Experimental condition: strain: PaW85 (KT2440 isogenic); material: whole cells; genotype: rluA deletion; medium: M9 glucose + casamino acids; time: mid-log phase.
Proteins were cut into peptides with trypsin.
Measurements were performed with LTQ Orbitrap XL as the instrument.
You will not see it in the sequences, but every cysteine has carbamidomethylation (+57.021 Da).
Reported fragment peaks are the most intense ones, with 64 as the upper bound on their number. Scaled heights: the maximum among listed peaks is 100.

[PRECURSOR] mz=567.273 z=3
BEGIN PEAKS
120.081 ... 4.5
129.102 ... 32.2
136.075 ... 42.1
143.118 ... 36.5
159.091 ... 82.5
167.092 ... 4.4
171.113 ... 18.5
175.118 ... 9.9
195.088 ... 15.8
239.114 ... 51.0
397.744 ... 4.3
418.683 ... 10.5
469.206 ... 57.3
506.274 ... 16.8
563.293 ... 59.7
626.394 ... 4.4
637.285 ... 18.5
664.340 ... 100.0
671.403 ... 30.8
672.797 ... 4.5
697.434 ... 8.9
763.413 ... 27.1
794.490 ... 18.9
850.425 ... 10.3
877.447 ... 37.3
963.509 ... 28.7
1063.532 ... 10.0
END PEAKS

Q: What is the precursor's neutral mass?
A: 1698.797 Da, found by subtracting 1.00728 from the m/z and multiplying the difference by 3.

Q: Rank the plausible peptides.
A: THNFHWNVTGPSFR
Conf.: 0.99

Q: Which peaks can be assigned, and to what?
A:
* 175.118 = y1
* 506.274 = y4
* 563.293 = y5
* 664.340 = y6
* 763.413 = y7
* 877.447 = y8
* 1063.532 = y9
* 239.114 = b2
* 637.285 = b5
* 469.206 = b7++
* 120.081 = imm(F)
* 159.091 = imm(W)

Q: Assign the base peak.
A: m/z 664.340 corresponds to y6, i.e. the last 6 residues (TGPSFR), charge 1+.

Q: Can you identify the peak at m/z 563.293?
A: mz=563.293; ion=y5; description=the last 5 residues (GPSFR), charge 1+